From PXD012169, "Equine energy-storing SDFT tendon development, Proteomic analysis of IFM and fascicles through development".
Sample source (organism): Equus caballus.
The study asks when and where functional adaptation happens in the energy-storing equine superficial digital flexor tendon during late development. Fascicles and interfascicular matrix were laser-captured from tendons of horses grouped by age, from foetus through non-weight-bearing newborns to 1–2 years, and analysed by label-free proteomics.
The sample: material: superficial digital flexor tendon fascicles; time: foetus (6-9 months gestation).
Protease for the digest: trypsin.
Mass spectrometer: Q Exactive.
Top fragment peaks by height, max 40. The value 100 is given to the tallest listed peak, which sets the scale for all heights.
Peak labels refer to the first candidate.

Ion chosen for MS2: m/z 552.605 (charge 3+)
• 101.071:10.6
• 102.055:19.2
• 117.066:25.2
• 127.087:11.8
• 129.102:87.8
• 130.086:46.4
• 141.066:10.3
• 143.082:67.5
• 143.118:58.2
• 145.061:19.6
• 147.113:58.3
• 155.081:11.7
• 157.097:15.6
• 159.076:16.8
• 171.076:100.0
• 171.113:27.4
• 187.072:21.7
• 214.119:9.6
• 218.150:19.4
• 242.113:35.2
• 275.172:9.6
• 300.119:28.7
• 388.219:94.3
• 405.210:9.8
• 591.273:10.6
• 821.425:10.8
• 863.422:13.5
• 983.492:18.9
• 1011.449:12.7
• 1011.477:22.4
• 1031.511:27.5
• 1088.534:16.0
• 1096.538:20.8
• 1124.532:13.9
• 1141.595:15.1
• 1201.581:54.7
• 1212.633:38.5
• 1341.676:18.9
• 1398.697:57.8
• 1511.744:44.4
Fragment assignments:
m/z 102.055: E immonium
m/z 117.066: a2
m/z 129.102: y1-H2O
m/z 130.086: y1-NH3
m/z 145.061: b2
m/z 147.113: y1
m/z 218.150: y2
m/z 242.113: internal P[+15.9949]GA
m/z 275.172: y3
m/z 300.119: internal P[+15.9949]GE
m/z 388.219: y4
m/z 1141.595: y12
m/z 1212.633: y13
m/z 1341.676: y14
m/z 1398.697: y15
m/z 1511.744: y16
Top hit: GSP[+15.9949]GEAGRP[+15.9949]GEAGLP[+15.9949]GAK
How sure: 70%
Also possible: something else (confidence 30%)